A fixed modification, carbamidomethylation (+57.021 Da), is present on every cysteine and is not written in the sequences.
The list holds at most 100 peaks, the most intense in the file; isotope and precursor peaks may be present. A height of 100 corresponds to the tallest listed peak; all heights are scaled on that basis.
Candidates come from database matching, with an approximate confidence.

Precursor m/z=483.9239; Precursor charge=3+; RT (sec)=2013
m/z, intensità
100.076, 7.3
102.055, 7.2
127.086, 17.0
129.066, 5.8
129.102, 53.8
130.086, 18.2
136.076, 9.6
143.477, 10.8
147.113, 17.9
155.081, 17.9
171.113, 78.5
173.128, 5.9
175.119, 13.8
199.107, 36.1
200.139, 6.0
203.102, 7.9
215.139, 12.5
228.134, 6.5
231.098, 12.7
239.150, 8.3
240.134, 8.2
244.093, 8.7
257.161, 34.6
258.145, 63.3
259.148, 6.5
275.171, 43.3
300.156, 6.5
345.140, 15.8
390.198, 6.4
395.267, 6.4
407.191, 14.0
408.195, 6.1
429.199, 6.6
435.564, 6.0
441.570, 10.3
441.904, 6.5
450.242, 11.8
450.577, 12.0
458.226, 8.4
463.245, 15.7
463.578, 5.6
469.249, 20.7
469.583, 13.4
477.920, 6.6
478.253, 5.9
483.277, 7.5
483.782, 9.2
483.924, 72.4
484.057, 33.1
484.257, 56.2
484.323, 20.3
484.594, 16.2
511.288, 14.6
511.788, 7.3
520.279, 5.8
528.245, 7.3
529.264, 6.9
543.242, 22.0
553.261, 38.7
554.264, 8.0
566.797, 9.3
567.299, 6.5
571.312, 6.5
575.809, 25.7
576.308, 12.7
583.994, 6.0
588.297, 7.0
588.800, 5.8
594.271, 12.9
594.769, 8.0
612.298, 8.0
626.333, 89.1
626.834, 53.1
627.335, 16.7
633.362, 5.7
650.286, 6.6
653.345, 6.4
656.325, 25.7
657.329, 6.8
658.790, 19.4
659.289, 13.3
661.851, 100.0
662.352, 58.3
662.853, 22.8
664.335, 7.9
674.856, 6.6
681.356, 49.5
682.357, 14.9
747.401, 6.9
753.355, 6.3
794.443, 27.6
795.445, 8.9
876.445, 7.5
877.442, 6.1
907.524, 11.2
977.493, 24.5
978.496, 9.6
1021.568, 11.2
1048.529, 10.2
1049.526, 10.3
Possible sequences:
1. (+26.02)-TATENLIKYDQK: 0.80
Measured neutral mass: 1448.750 Da
Fragment assignments: 147.11 y1+; 275.17 y2+; 390.20 y3+; 553.26 y4+; 681.36 y5+; 794.44 y6+; 907.52 y7+; 1021.57 y8+; 511.29 y8++; 575.81 y9++; 626.33 y10++; 661.85 y11++; 441.57 y11+++; 199.11 b2+; 300.16 b3+; 429.20 b4+; 543.24 b5+; 656.33 b6+; 588.30 b10++; 129.10 y1-H2O+; 130.09 y1-NH3+; 257.16 y2-H2O+; 258.15 y2-NH3+; 664.34 y5-NH3+; 100.08 a1+; 171.11 a2+; 477.92 p-H2O+++; 483.92 p+++; 200.14 internal NL-CO; 203.10 internal TE-CO; 228.13 internal NL; 231.10 internal TE; 244.09 internal EN; 345.14 internal TEN; 407.19 internal KYD; 458.23 internal TENL; 520.28 internal IKYD; 102.06 imm(E); 136.08 imm(Y); 259.15 y2-NH3+ isotope; 408.20 internal KYD isotope; 441.90 y11+++ isotope; 478.25 p-H2O+++ isotope; 484.26 p+++ isotope; 484.59 p+++ 2nd isotope; 511.79 y8++ isotope; 554.26 y4+ isotope; 576.31 y9++ isotope; 588.80 b10++ isotope; 626.83 y10++ isotope; 627.34 y10++ 2nd isotope; 657.33 b6+ isotope; 662.35 y11++ isotope; 662.85 y11++ 2nd isotope; 682.36 y5+ isotope; 795.45 y6+ isotope

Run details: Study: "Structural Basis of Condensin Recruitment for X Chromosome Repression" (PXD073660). Sample: Caenorhabditis elegans. Sample details: treatment: BS3 cross-linking; dose: 0.5 mM BS3; extract: in-gel trypsin digest of cross-linked bands. The sample was digested using trypsin. Instrument for these spectra: Orbitrap Ascend.